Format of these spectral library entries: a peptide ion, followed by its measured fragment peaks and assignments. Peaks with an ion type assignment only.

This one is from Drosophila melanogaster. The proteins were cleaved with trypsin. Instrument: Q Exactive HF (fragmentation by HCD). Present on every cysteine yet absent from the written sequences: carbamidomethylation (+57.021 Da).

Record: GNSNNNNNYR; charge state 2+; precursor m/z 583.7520
338.18 = 100% "y(2)"
175.12 = 62% "y(1)"
794.36 = 48% "y(6)"
680.31 = 43% "y(5)"
172.07 = 39% "b(2)"
566.27 = 39% "y(4)"
452.22 = 31% "y(3)"
155.05 = 27% "b(2)-NH3"
908.40 = 27% "y(7)"
995.43 = 20% "y(8)"
891.37 = 14% "y(7)-NH3"
242.08 = 14% "b(3)-NH3"
777.33 = 8% "y(6)-NH3"
663.29 = 7% "y(5)-NH3"
87.06 = 7% "imm(N)"
259.10 = 6% "b(3)"
241.09 = 5% "b(3)-H2O"
158.09 = 5% "y(1)-NH3"
470.16 = 4% "b(5)-NH3"
321.15 = 4% "y(2)-NH3"
435.20 = 3% "y(3)-NH3"
Chance of being right: 99%